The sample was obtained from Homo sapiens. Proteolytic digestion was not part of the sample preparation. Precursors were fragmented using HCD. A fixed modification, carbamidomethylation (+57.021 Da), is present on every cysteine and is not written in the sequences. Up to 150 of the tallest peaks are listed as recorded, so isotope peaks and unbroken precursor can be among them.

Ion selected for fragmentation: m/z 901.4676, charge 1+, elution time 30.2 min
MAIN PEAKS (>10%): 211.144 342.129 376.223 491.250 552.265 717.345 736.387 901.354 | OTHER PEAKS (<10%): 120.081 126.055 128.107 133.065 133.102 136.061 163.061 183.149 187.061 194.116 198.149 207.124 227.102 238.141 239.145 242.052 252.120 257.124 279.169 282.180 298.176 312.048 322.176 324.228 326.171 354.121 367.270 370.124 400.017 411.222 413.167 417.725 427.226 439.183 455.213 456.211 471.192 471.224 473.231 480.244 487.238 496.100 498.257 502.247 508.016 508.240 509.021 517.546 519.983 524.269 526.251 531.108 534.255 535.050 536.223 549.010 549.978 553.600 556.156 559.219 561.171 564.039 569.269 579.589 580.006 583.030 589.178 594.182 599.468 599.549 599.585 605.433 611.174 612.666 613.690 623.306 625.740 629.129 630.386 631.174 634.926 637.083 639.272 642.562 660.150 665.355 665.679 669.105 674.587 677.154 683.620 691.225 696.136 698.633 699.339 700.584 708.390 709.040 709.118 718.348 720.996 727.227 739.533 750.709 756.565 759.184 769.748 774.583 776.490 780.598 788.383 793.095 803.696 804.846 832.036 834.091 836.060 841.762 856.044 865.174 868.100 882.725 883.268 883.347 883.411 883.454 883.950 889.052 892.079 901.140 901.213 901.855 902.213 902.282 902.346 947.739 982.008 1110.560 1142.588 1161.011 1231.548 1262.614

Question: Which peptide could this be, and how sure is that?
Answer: LAPEDPIF
Est. probability: 99%
Lower-ranked matches: none

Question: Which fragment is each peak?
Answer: F immonium 120.081, int PI-CO 183.149, int PI 211.144, int PE 227.102, y2 279.169, b3 282.180, int DPI 326.171, int PED 342.129, y3 376.223, b4 411.222, int APED 413.167, int PEDP 439.183, int EDPI 455.213, y4 491.250, a5 498.257, b5-H2O 508.240, b5 526.251, int PEDPI 552.265, b6 623.306, y6-H2O 699.339, a7 708.390, y6 717.345, y6 iso1 718.348, b7 736.387, y7 788.383, prec-H2O 883.454

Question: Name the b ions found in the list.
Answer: b3, b4, b5, b6 and b7.

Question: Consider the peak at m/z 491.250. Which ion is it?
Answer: m/z 491.250: y4, the last 4 residues (DPIF), charge 1+.

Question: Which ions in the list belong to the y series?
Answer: y2, y3, y4, y6 and y7.